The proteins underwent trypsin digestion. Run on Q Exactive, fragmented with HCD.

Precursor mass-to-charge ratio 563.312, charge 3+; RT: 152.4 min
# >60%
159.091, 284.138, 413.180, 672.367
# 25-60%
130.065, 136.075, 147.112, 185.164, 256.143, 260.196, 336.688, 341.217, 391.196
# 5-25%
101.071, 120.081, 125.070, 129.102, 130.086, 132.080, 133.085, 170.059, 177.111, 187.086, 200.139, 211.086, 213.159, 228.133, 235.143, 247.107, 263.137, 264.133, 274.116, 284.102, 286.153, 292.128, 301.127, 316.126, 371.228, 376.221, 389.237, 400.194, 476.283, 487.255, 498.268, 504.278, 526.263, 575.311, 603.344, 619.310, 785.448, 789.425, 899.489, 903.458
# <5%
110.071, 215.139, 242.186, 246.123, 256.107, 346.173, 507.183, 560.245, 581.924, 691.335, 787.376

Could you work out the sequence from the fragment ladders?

At charge 3+, a precursor m/z of 563.312 gives a neutral mass of 1686.914 Da.

y ladder, starting at 19.018 for water plus a proton, read from the C-terminus:
y1 147.112: +128.094 = K
y2 260.196: +113.084 = L/I
y3 389.237: +129.041 = E
y4 575.311: +186.074 = W
y5 672.367: +97.056 = P
y6 785.448: +113.081 = L/I
y7 899.489: +114.041 = N
From the last y ion up to MH+: 788.43 = residues left unassigned

b ions read from the N-terminal end; the starting point is a proton (1.007):
b2 213.159: +212.152 = possibly L/I + V
b3 341.217: +128.058 = Q
b4 504.278: +163.061 = Y
b5 603.344: +99.066 = V
b6 789.425: +186.081 = W
b7 903.458: +114.033 = N

Sequence with mass gaps: <gap 212.152>QYVWNLPWELK. I and L are not distinguished.

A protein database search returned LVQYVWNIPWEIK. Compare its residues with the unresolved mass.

LV accounts for the 212.152 gap (calc. 212.152).
Calculated mass 1686.913 Da; observed 1686.914 Da.

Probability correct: 0.99
Annotated peaks:
- 672.367: y5
- 413.180: int. PWE
- 159.091: immonium W
- 284.138: int. PW
- 185.164: a2
- 341.217: b3
- 260.196: y2
- 147.112: y1
- 256.143: int. PW-CO
- 391.196: int. VQY
- 336.688: y5++
- 136.075: immonium Y
- 129.102: y1-H2O
- 371.228: y3-H2O
- 213.159: b2
- 526.263: int. IPWE
- 504.278: b4
- 101.071: immonium Q
- 301.127: int. WN
- 575.311: y4
- 130.086: y1-NH3
- 389.237: y3
- 292.128: int. QY
- 316.126: int. WE
- 228.133: int. VQ
- 264.133: int. QY-CO
- 235.143: int. YV-CO
- 200.139: int. VQ-CO
- 603.344: b5
- 263.137: int. YV
- 903.458: b7
- 785.448: y6
- 400.194: int. VWN
- 789.425: b6
- 487.255: b4-NH3
- 899.489: y7
- 476.283: a4
- 286.153: int. VW
- 242.186: y2-H2O